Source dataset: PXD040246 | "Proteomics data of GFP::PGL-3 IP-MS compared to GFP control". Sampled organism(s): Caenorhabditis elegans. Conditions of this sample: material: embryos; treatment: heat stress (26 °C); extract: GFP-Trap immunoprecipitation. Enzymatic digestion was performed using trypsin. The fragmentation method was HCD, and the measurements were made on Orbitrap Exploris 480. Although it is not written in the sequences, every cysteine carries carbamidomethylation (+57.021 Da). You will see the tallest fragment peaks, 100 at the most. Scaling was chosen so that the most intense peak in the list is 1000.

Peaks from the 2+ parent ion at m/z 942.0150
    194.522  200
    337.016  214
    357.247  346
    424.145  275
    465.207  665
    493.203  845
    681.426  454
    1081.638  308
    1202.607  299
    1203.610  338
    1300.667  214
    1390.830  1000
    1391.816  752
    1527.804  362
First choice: PEEHPVLLTDAPLNPLK (0.90)
Calculated mass: 1882.0200 Da
Matched intensity: 68%
Bond coverage: 4 of 16
Species: Caenorhabditis elegans
Order taken from the database: P1-H4, P5-L7, L8-A11, P12-N14, P15-K17
Fragment assignments:
- 357.247: y3+
- 681.426: y6+
- 1081.638: y10+
- 1390.830: y13+
- 493.203: b4+
- 1202.607: b11+
- 465.207: a4+
- 1203.610: b11+ iso1